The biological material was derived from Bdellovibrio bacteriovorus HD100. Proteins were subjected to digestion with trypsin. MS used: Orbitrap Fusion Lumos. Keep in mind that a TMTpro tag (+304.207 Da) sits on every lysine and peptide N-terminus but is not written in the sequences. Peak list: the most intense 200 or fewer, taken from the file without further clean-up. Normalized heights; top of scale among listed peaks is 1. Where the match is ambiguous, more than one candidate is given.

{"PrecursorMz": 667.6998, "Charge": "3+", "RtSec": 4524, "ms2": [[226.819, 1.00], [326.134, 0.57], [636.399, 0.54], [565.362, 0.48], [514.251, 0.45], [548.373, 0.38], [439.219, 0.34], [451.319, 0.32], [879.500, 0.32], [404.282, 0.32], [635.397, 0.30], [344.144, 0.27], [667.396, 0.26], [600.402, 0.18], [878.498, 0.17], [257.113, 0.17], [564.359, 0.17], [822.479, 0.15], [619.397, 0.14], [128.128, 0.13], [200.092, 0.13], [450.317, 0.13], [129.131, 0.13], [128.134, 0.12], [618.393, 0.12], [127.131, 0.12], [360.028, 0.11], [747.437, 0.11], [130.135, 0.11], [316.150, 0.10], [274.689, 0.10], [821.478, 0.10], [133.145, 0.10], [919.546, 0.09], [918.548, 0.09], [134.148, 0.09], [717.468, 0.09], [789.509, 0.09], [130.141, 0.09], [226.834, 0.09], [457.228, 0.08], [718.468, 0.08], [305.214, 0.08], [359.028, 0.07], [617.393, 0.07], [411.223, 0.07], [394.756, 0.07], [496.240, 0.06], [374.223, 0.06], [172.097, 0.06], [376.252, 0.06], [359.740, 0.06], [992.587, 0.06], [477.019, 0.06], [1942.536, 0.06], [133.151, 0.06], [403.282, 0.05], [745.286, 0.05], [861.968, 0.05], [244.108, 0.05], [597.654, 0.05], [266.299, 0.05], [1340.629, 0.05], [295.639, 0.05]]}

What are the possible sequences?
VPVM[+15.9949]FDSEDLPK
Confidence: 0.99
Close rivals: -

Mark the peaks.
451.319 → y1 +K
548.373 → y2 +P
274.689 → y2^2
404.282 → b1 +V
600.402 → b3 +PV
747.437 → b4 +M[+15.9949]
1340.629 → b9
305.214 → intact tag
127.131 → reporter ion
128.128 → reporter ion
128.134 → reporter ion
129.131 → reporter ion
130.135 → reporter ion
130.141 → reporter ion
133.145 → reporter ion
133.151 → reporter ion
134.148 → reporter ion

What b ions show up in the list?
b1, b3, b4 and b9.

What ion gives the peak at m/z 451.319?
m/z 451.319 represents y1, namely the last residue (K), charge 1+.

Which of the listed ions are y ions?
y1 and y2.